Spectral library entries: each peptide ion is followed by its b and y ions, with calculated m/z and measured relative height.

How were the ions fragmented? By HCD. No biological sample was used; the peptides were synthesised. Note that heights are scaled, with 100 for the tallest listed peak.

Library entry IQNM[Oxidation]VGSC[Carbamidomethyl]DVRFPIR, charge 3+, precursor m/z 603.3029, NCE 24
1) 175.119,2 y1
2) 242.150,23 b2
3) 356.193,3 b3
4) 394.250,13 y6++
5) 503.228,3 b4
6) 531.779,1 y8++
7) 575.295,4 y9++
8) 602.297,3 b5
9) 653.340,16 y11++
10) 726.858,12 y12++
11) 783.879,100 y13++
12) 787.494,1 y6
13) 817.395,1 b14++
14) 847.909,8 y14++
15) 1021.408,2 b9

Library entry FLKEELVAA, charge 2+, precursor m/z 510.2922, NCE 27
1) 161.092,100 y2
2) 260.160,6 y3
3) 261.160,6 b2
4) 380.716,8 b6++
5) 430.250,15 b7++
6) 465.768,15 b8++
7) 518.297,3 b4
8) 647.340,10 b5
9) 759.425,18 y7
10) 760.424,85 b6
11) 859.492,88 b7
12) 930.529,9 b8

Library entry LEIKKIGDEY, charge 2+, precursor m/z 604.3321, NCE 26
1) 182.081,16 y1
2) 243.134,86 b2
3) 311.124,8 y2
4) 356.218,12 b3
5) 449.274,10 b8++
6) 483.269,100 y8++
7) 513.795,34 b9++
8) 547.790,32 y9++
9) 724.351,31 y6
10) 725.492,15 b6
11) 852.446,46 y7
12) 897.540,18 b8
13) 965.530,71 y8

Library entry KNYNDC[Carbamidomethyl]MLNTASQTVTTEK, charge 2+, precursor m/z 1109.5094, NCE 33
1) 147.113,16 y1
2) 276.155,19 y2
3) 377.203,46 y3
4) 406.208,8 b3
5) 478.251,100 y4
6) 520.251,7 b4
7) 577.319,27 y5
8) 635.278,36 b5
9) 678.367,38 y6
10) 795.309,6 b6
11) 806.425,7 y7
12) 821.353,7 b14++
13) 893.457,37 y8
14) 926.349,18 b7
15) 964.495,27 y9
16) 1039.434,30 b8
17) 1065.542,36 y10
18) 1153.476,12 b9
19) 1179.585,40 y11
20) 1254.524,5 b10
21) 1292.669,28 y12
22) 1325.561,16 b11
23) 1423.710,8 y13
24) 1583.740,17 y14
25) 1740.768,6 b15

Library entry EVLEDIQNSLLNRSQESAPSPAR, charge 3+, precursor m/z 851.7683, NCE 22
1) 229.118,34 b2
2) 342.202,13 b3
3) 527.294,20 y5
4) 586.272,9 b5
5) 650.324,22 y12++
6) 706.866,15 y13++
7) 763.408,24 y14++
8) 806.924,25 y15++
9) 814.405,25 y8
10) 827.415,16 b7
11) 863.945,46 y16++
12) 927.974,100 y17++
13) 984.516,27 y18++
14) 1042.030,76 y19++
15) 1106.551,56 y20++
16) 1163.093,84 y21++